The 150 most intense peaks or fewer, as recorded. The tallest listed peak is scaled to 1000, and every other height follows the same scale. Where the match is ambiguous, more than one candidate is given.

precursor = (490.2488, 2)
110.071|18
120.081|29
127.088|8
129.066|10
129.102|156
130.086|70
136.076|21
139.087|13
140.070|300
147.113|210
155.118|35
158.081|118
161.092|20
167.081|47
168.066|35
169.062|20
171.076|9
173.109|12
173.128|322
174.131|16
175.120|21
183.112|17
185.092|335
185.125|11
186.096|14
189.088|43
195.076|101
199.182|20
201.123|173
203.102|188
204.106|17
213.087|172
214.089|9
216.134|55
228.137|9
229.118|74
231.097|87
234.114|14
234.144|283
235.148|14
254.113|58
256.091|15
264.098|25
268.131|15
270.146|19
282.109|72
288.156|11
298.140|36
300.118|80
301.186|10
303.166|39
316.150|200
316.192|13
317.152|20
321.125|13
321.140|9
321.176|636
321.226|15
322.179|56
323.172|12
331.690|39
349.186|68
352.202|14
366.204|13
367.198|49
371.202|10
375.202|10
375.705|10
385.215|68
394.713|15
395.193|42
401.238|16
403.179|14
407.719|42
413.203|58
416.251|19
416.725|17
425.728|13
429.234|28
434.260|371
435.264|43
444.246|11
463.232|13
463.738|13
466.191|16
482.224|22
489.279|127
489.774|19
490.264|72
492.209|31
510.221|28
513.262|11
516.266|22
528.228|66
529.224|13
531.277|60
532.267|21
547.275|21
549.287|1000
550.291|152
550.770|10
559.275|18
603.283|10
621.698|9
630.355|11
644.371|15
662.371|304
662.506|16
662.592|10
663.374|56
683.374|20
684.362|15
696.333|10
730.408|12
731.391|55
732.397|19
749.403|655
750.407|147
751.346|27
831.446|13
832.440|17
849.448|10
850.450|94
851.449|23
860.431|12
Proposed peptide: ETSLDISSK 99%
Modified residues: none; Calculated monoisotopic mass: 978.4870 Da; Mass error: -4.0 ppm; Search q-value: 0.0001; Observed mass: 978.483 Da
Matched peaks: y1-H2O (129.102) | y1-NH3 (130.086) | y1 (147.113) | internal TS-CO (161.092) | internal TS-H2O (171.076) | internal SL-CO (173.128) | internal SL-CO isotope (174.131) | internal SL-H2O (183.112) | internal TS (189.088) | internal SL (201.123) | a2 (203.102) | a2 isotope (204.106) | b2-H2O (213.087) | b2-H2O isotope (214.089) | y2-H2O (216.134) | internal LD (229.118) | b2 (231.097) | y2 (234.144) | y2 isotope (235.148) | internal ISS-H2O (270.146) | internal ISS (288.156) | internal SLD-H2O (298.140) | b3-H2O (300.118) | y3-H2O (303.166) | internal SLD (316.150) | internal SLD isotope (317.152) | y3 (321.176) | y3 isotope (322.179) | y6-NH3²⁺ (323.172) | y6²⁺ (331.690) | y7-H2O²⁺ (366.204) | y7²⁺ (375.202) | y7²⁺ isotope (375.705) | internal DISS (403.179) | b4-H2O (413.203) | y4-H2O (416.251) | y8-H2O²⁺ (416.725) | y8²⁺ (425.728) | internal SLDI (429.234) | y4 (434.260) | y4 isotope (435.264) | b5-H2O (528.228) | y5-H2O (531.277) | y5 (549.287) | y5 isotope (550.291) | y6 (662.371) | y6 isotope (663.374) | y7-H2O (731.391) | y7-H2O isotope (732.397) | y7 (749.403) | y7 isotope (750.407) | y8-H2O (832.440) | y8 (850.450) | y8 isotope (851.449)

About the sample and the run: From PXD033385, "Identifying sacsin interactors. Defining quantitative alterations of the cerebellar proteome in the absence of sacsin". Species listed for the study: Homo sapiens and Mus musculus. The study asks what sacsin, the protein lost in the neurodegenerative ataxia ARSACS, does in neurons. Endogenous sacsin was immunoprecipitated from SH-SY5Y cells differentiated into neurons, with SACS knockout cells as the negative control, to find its interactors. Label-free proteomics compared cerebella of 5-month-old Sacs knockout and wild-type mice (3 each, each injected twice). Sample details: strain: C57BL/6; material: cerebellum; genotype: Sacs knockout; extract: whole tissue lysate (8 M urea); method: Orbitrap Exploris 480. enzyme=trypsin. MS/MS fragmentation: HCD.